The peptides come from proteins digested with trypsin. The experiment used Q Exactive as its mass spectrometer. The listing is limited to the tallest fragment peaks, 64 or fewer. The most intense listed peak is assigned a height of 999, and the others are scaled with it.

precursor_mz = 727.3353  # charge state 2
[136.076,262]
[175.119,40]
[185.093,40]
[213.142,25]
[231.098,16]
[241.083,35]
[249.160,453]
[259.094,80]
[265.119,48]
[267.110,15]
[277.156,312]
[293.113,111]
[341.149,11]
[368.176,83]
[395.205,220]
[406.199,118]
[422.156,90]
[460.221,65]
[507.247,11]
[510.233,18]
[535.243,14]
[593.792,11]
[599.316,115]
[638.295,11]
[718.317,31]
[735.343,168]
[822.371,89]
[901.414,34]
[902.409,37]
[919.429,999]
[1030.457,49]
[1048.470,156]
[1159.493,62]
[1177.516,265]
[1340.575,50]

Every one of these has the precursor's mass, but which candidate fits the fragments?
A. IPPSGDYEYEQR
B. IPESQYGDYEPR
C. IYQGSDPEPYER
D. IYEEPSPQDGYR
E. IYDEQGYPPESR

Answer: D
Matching b and y ions: 2 for A, 2 for B, 4 for C, 15 for D and 4 for E.

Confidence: 99%
Fragment ions: 175.119 y1, 395.205 y3, 510.233 y4, 638.295 y5, 735.343 y6, 368.176 y6^2+, 822.371 y7, 919.429 y8, 460.221 y8^2+, 1048.470 y9, 1177.516 y10, 1340.575 y11, 277.156 b2, 406.199 b3, 535.243 b4, 901.414 y8-H2O, 902.409 y8-NH3, 1030.457 y9-H2O, 1159.493 y10-H2O, 249.160 a2, 507.247 a4, 185.093 internal PS, 231.098 internal EE-CO, 241.083 internal EE-H2O, 259.094 internal EE, 265.119 internal YE-CO, 293.113 internal YE, 341.149 internal PQD, 422.156 internal YEE, 136.076 imm. Y